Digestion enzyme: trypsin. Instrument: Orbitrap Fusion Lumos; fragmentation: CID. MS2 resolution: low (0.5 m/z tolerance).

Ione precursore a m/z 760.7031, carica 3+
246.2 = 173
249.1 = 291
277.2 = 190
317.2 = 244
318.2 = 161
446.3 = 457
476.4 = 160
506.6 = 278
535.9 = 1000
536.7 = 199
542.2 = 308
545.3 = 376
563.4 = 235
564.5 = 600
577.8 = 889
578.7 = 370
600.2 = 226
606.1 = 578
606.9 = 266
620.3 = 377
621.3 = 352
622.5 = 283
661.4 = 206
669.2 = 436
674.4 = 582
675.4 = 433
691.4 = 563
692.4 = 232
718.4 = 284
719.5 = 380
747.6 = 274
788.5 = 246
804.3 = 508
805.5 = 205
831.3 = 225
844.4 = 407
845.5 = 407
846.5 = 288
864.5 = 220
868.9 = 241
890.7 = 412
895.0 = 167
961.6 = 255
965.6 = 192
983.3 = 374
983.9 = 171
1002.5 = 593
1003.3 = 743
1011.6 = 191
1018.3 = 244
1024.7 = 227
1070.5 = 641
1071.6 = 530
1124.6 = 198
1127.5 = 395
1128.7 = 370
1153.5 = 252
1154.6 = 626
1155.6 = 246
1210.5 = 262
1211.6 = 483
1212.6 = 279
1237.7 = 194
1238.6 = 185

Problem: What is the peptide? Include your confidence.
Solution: MHVDHLMFAAGPEGLEVEAAR
Match probability: 0.99

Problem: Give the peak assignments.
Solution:
y2 246.2
y3 317.2
y4 446.3
y5 545.3
y6 674.4
y8 844.4
y10 1070.5
y10++ 535.9
y11 1127.5
y11++ 564.5
y16++ 831.3
b5 620.3
b7 864.5
b8 1011.6
b8++ 506.6
b10 1153.5
b11 1210.5
b11++ 606.1
b14++ 747.6
b15++ 804.3
b16++ 868.9
b19++ 1018.3
y17+++ or y12++ 600.2
y10 isotope 1071.6

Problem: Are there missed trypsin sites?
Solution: No.

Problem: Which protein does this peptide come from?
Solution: Glycosyltransferase (H641_05385, U1FCH4), residues 1 to 21.